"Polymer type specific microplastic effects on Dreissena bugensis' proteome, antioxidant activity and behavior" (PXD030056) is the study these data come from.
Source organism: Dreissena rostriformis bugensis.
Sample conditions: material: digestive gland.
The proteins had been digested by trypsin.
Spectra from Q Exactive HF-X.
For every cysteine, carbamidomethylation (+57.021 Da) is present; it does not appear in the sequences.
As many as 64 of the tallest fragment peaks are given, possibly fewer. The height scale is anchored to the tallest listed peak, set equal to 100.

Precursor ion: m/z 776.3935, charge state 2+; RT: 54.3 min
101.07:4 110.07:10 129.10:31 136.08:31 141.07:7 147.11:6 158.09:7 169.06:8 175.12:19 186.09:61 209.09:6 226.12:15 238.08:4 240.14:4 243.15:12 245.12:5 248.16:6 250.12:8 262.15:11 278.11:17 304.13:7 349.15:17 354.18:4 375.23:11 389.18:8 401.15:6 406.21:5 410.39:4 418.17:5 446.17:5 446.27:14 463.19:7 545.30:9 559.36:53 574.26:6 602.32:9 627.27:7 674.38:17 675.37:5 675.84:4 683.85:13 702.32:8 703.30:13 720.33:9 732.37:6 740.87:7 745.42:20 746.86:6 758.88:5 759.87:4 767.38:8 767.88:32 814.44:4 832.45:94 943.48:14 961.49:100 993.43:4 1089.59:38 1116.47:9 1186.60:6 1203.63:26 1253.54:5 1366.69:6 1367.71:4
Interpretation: ANYNKESADLALSR
Estimated confidence: confident
Modified residues: none | Elemental formula: C65H106N20O24 | Bond coverage: 13 of 13 | Source protein: Dienelactone hydrolase domain-containing protein (DPMN_126088, A0A9D4JTM3) | Position in protein: 202-215
Ions assigned:
y1 175.12
y2 262.15
y3 375.23
y4 446.27
y5 559.36
y6 674.38
y7 745.42
y8 832.45
y9 961.49
y10 1089.59
y10++ 545.30
y11 1203.63
y11++ 602.32
y12 1366.69
y12++ 683.85
y13++ 740.87
b2 186.09
b3 349.15
b4 463.19
b6 720.33
b9 993.43
y2-NH3 245.12
y8-H2O 814.44
y9-H2O 943.48
y11-NH3 1186.60
b2-NH3 169.06
b4-NH3 446.17
b5-NH3 574.26
b6-H2O 702.32
b6-NH3 703.30
a2 158.09
precursor-NH3++ 767.88
int. NK 243.15
int. NY-CO 250.12
int. NY 278.11
int. YNK 406.21
imm. Y 136.08